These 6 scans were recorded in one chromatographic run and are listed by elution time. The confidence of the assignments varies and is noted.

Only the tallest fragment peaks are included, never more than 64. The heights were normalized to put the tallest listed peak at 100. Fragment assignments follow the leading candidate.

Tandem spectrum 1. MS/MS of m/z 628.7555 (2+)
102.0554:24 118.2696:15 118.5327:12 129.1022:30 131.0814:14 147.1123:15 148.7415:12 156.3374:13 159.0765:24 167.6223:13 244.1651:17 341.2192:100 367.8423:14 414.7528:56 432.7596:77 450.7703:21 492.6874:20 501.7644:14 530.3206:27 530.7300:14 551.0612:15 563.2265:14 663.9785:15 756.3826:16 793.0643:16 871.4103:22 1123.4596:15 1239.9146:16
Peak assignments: imm. E at 102.0554, y1-H2O+ at 129.1022, a2+ at 131.0814, y1+ at 147.1123, b2+ at 159.0765, y2+ at 244.1651, y3+ at 341.2192, y8-H3PO4+ at 756.3826, y9-H3PO4+ at 871.4103
Leading candidate: ASEDTTSGS[Phospho]PPK, 45%; ASEDTTS[Phospho]GSPPK, 20%; ASEDT[Phospho]TSGSPPK, 15%; ASEDTT[Phospho]SGSPPK, 15%
The site of the modification is ambiguous.

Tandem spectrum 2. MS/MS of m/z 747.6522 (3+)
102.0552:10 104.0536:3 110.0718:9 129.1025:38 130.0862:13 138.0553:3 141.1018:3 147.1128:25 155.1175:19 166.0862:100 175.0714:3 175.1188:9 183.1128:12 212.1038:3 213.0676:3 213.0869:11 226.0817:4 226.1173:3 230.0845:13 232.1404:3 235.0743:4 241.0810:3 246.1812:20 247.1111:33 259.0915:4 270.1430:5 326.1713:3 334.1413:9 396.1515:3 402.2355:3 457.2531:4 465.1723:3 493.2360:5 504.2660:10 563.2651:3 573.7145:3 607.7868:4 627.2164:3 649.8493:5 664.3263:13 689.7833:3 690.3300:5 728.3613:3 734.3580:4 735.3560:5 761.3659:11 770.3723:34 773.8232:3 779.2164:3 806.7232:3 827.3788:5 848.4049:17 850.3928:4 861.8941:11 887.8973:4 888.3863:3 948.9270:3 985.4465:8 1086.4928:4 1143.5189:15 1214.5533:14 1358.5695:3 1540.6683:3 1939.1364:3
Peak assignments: imm. E at 102.0552, imm. M at 104.0536, imm. H at 110.0718, y1-H2O+ at 129.1025, y1-NH3+ at 130.0862, y1+ at 147.1128, int. SS at 175.0714, b2-CH4SO+ at 183.1128, int. NP at 212.1038, int. PD at 213.0869, int. M[Oxidation]S at 235.0743, int. EE-H2O at 241.0810, y2+ at 246.1812, b2+ at 247.1111, int. EE at 259.0915, b3-CH4SO+ at 270.1430, int. PDL at 326.1713, b3+ at 334.1413, y9++ at 493.2360, y4+ at 504.2660, y11-H2O++ at 563.2651, y12++ at 607.7868, y13++ at 664.3263, y6+ at 690.3300, y7+ at 761.3659, y15++ at 770.3723, y16++ at 827.3788, y8+ at 848.4049, y17-H3PO4++ at 861.8941, y19-H3PO4++ at 948.9270, y9+ at 985.4465, y10+ at 1086.4928, y11+ at 1143.5189, y12+ at 1214.5533
Leading candidate: VM[Oxidation]SSS[Phospho]NPDLAGTHSAADEEVK, 85%; VM[Oxidation]SS[Phospho]SNPDLAGTHSAADEEVK, 15%
The site of the modification is ambiguous.

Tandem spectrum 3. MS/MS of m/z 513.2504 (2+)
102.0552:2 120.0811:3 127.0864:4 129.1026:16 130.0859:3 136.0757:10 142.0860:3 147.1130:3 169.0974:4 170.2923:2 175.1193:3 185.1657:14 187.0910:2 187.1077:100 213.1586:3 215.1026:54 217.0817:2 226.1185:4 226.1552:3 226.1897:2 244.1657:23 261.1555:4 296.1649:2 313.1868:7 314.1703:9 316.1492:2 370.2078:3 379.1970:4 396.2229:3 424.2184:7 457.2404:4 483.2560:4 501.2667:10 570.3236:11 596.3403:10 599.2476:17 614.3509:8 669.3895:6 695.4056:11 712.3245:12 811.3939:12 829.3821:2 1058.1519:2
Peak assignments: y1-H2O+ at 129.1026, y1-NH3+ at 130.0859, y1+ at 147.1130, int. VL-CO at 185.1657, a2+ at 187.1077, int. VL at 213.1586, b2+ at 215.1026, y2-H2O+ at 226.1552, y2+ at 244.1657, b3-H2O+ at 296.1649, y3-H3PO4+ at 313.1868, b3+ at 314.1703, y5-H3PO4+ at 501.2667, y5+ at 599.2476, y6-H3PO4+ at 614.3509, y6+ at 712.3245, y7+ at 811.3939
Leading candidate: DVVLSTS[Phospho]PK, 90%; DVVLS[Phospho]TSPK, 5%
The site of the modification is ambiguous.

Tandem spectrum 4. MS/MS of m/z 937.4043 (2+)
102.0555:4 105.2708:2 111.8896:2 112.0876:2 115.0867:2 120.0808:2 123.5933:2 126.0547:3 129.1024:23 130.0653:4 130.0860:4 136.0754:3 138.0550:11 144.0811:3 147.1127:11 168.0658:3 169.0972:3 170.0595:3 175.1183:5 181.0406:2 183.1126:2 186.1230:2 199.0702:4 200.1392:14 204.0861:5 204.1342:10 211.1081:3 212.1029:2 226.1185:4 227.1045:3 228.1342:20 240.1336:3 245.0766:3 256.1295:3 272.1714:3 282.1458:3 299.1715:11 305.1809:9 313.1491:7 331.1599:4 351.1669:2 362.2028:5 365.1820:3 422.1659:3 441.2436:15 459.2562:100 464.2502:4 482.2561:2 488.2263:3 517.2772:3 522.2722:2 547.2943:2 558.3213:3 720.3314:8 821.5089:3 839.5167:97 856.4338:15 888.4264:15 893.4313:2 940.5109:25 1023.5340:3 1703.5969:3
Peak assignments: y1-H2O+ at 129.1024, y1-NH3+ at 130.0860, y1+ at 147.1127, y2-H2O+ at 186.1230, a2+ at 200.1392, y2+ at 204.1342, b2-NH3+ at 211.1081, b2+ at 228.1342, int. PGT at 256.1295, b3-NH3+ at 282.1458, b3+ at 299.1715, y3+ at 305.1809, int. PGTG at 313.1491, y4+ at 362.2028, y5-H2O+ at 441.2436, y5+ at 459.2562, y6+ at 558.3213, y10+ at 940.5109
Leading candidate: NLAT[Phospho]SADT[Phospho]PPSTVPGTGK, 55%; NLATS[Phospho]ADT[Phospho]PPSTVPGTGK, 40%
The site of the modification is ambiguous.

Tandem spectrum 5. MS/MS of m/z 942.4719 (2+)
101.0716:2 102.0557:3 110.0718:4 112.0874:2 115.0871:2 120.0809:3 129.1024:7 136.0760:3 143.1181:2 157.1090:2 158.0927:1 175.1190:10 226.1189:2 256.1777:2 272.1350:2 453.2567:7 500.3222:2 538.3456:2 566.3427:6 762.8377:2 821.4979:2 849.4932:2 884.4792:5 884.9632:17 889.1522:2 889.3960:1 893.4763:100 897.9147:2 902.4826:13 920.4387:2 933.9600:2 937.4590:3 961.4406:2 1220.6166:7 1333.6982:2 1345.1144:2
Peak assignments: imm. Q at 101.0716, imm. R-NH3 at 112.0874, imm. Y at 136.0760, y1-H2O+ at 157.1090, y1-NH3+ at 158.0927, y1+ at 175.1190, b2+ at 256.1777, b4-H3PO4+ at 453.2567, b5-H3PO4+ at 566.3427, b8-H3PO4+ at 849.4932, p-H3PO4++ at 893.4763, y8-NH3+ at 920.4387, p-NH3++ at 933.9600, y8+ at 937.4590, y11+ at 1220.6166, y12+ at 1333.6982
Leading candidate: RVQS[Phospho]LPSVPLSC[Carbamidomethyl]AAYR, 90%

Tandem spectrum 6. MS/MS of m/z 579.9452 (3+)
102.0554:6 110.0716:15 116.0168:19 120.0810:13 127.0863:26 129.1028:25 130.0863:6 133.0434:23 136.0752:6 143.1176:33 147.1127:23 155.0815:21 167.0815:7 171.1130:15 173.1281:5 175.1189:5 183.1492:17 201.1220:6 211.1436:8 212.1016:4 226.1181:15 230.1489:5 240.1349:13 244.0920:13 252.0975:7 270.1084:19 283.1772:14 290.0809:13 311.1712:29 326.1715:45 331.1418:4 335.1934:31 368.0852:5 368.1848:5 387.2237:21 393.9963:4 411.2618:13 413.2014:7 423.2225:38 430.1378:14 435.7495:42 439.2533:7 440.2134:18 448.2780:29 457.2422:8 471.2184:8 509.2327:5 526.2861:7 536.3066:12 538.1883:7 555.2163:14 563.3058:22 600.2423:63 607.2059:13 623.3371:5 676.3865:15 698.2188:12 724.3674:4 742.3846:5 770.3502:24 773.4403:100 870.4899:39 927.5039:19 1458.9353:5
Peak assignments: imm. E at 102.0554, int. GP-CO at 127.0863, y1-H2O+ at 129.1028, y1-NH3+ at 130.0863, imm. C(cam) at 133.0434, a2+ at 143.1176, y1+ at 147.1127, int. GP at 155.0815, b2+ at 171.1130, int. IS-CO at 173.1281, int. PL-CO at 183.1492, int. IS at 201.1220, int. PL at 211.1436, y2-H2O+ at 230.1489, b3-H3PO4+ at 240.1349, int. EC[Carbamidomethyl] at 290.0809, b4-H3PO4+ at 311.1712, int. PLD at 326.1715, int. C[Carbamidomethyl]LG at 331.1418, y3+ at 335.1934, int. S[Phospho]AE at 368.0852, y7++ at 387.2237, int. PPLD at 423.2225, y8++ at 435.7495, int. PLDI at 439.2533, b5-H3PO4+ at 440.2134, y4+ at 448.2780, int. PLDIS at 526.2861, int. PPLDI at 536.3066, b5+ at 538.1883, y5+ at 563.3058, b6-H3PO4+ at 600.2423, int. PPLDIS at 623.3371, y6+ at 676.3865, b6+ at 698.2188, b8-H3PO4+ at 770.3502, y7+ at 773.4403, y8+ at 870.4899, y9+ at 927.5039
Leading candidate: AVS[Phospho]AEC[Carbamidomethyl]LGPPLDISTK, 99%

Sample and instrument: Organism(s): Homo sapiens. Experimental condition: health: multiple myeloma; strain: AMO-1; extract: phosphopeptide enrichment (Fe3+-IMAC). The protease used was trypsin. Measured on Q Exactive Plus (HCD).